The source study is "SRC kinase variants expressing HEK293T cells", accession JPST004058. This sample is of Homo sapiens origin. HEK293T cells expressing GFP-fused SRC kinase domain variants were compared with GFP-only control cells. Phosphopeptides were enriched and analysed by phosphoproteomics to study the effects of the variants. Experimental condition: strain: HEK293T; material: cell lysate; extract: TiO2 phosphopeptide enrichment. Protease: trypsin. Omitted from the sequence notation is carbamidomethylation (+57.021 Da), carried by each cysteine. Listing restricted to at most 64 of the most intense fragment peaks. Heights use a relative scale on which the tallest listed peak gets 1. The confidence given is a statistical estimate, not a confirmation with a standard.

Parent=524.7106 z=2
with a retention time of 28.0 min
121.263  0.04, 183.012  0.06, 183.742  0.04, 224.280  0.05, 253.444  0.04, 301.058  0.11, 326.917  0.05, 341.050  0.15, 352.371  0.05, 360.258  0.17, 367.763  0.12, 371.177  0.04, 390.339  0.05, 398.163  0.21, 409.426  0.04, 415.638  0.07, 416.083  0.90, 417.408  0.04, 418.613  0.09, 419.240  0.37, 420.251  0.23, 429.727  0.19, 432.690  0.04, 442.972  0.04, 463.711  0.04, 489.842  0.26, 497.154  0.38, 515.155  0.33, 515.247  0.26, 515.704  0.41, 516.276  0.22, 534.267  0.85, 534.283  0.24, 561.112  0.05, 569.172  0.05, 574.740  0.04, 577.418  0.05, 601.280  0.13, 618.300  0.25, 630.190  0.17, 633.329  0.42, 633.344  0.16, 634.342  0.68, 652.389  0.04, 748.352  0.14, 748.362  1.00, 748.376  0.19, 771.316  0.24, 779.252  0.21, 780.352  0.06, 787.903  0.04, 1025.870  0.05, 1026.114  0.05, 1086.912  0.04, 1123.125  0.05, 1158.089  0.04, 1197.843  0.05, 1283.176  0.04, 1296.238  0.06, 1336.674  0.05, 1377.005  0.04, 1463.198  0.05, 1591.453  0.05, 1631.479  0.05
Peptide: GY[+79.9663]DVDFPR - 99%
Calculated monoisotopic mass: 1047.4063 Da | Precursor error: +0.4 ppm | Matched intensity: 43% | Precursor neutral mass: 1047.407 Da | Residues whose order the peaks leave open: G1-Y2, F6-R8
Annotated peaks: 301.058 -> b_2, 416.083 -> b_3, 419.240 -> y_3, 515.155 -> b_4, 515.704 -> p-H2O^2+, 534.267 -> y_4, 630.190 -> b_5, 633.329 -> y_5, 748.362 -> y_6